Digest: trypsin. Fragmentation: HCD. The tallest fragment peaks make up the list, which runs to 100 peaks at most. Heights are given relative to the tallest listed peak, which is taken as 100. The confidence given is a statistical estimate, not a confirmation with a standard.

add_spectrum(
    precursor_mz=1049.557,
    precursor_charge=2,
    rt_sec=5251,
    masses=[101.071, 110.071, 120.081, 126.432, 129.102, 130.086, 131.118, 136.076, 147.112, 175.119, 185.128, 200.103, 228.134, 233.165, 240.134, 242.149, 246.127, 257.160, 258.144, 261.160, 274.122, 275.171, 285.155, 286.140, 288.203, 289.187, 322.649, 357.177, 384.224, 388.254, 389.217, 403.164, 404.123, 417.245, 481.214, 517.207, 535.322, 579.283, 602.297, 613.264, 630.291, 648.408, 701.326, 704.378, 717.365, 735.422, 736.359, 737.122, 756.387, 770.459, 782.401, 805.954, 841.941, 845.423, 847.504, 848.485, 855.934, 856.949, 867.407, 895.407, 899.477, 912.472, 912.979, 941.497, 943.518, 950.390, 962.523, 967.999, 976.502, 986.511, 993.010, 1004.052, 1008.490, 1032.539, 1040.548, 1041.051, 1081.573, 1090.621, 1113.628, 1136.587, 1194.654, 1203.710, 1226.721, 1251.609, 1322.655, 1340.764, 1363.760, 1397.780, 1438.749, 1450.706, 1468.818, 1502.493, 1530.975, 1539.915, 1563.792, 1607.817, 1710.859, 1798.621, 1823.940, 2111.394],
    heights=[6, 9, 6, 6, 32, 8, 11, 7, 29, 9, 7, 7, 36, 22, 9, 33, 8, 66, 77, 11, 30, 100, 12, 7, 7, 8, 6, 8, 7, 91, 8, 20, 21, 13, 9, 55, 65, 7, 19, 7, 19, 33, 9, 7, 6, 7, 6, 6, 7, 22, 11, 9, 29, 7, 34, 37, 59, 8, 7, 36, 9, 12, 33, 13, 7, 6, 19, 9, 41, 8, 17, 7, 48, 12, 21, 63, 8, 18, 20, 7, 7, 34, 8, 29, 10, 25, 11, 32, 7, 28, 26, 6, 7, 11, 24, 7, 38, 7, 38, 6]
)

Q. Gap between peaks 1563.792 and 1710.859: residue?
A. The gap equals 147.067 and corresponds to phenylalanine (F), which has a residue mass of 147.068.

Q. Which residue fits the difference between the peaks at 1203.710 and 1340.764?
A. The two peaks differ by 137.054; this matches histidine (H), residue mass 137.059.

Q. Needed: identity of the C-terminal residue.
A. Residue: lysine (K).

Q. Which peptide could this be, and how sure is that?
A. {"LC[Carbamidomethyl]ENIAGHLKDAQIFIQK": "confident, 99%"}

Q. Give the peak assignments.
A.
  101.071 imm. Q
  110.071 imm. H
  120.081 imm. F
  129.102 y1-H2O
  130.086 y1-NH3
  147.112 y1
  185.128 internal-IA
  200.103 internal-AQ
  228.134 internal-NI
  233.165 internal-IF-CO
  242.149 internal-QI
  246.127 a2
  257.160 y2-H2O
  258.144 y2-NH3
  261.160 internal-IF
  274.122 b2
  275.171 y2
  357.177 internal-ENI
  388.254 y3
  389.217 internal-QIF
  403.164 b3
  404.123 internal-C[Carbamidomethyl]EN
  517.207 b4
  535.322 y4
  602.297 a5
  613.264 b5-NH3
  630.291 b5
  648.408 y5
  701.326 b6
  782.401 b14++
  847.504 y7
  848.485 y15++
  855.934 b15++
  867.407 a8
  895.407 b8
  912.472 b16++
  962.523 y8
  967.999 b17-NH3++
  976.502 b17++
  993.010 y17++
  1008.490 b9
  1040.548 prec-H2O++
  1041.051 prec-NH3++
  1090.621 y9
  1136.587 b10
  1203.710 y10
  1251.609 b11
  1322.655 b12
  1340.764 y11
  1397.780 y12
  1450.706 b13
  1468.818 y13
  1563.792 b14
  1710.859 b15
  1823.940 b16

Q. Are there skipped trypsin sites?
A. 1: after K10.